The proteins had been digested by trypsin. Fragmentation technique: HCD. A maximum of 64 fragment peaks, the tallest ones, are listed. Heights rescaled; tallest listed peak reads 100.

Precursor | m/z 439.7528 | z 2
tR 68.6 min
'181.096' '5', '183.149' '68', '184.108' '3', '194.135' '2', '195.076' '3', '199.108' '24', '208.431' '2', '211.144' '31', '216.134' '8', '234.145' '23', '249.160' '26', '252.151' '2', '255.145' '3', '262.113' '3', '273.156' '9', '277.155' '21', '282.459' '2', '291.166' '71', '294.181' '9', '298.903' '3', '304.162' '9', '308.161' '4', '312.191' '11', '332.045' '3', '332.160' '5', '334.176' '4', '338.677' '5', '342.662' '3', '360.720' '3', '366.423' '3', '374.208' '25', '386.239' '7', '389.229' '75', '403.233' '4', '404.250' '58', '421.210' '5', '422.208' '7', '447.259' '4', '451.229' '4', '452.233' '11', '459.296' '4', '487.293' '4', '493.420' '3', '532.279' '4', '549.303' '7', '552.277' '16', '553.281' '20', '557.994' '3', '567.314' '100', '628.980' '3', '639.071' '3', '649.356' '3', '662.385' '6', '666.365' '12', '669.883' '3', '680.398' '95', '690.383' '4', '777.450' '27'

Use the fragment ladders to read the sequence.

At charge 2+, a precursor m/z of 439.7528 gives a neutral mass of 877.491 Da.

y-ion ladder, read starting at the C-terminus, from H2O plus a proton (19.018):
y2 234.145: +215.127 = possibly K + S (order not shown)
y3 291.166: +57.021 = G
y4 404.250: +113.084 = L/I
y5 567.314: +163.064 = Y
y6 680.398: +113.084 = L/I
y7 777.450: +97.052 = P
From the final y ion to the whole peptide (MH+): 101.05 = T

The b series goes from the N-terminus, and its starting value is a proton (1.007):
b2 199.108: +198.101 = possibly P + T (order not shown)
b3 312.191: +113.083 = L/I

From these steps alone: TPLYLG{215.127}. Any L could be I.

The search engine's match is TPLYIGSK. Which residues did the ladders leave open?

215.127: SK, 215.127 by calculation
Calculated mass 877.491 Da; observed 877.491 Da.

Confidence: confident
Peak assignments: 181.096 = b2-H2O+; 183.149 = internal PL-CO; 199.108 = b2+; 211.144 = internal PL; 216.134 = y2-H2O+; 234.145 = y2+; 249.160 = internal LY-CO; 273.156 = y3-H2O+; 277.155 = internal LY; 291.166 = y3+; 294.181 = b3-H2O+; 312.191 = b3+; 334.176 = internal YIG; 374.208 = internal PLY; 386.239 = y4-H2O+; 389.229 = y7++; 404.250 = y4+; 421.210 = internal YIGS; 447.259 = internal LYIG; 487.293 = internal PLYI; 549.303 = y5-H2O+; 567.314 = y5+; 662.385 = y6-H2O+; 680.398 = y6+; 777.450 = y7+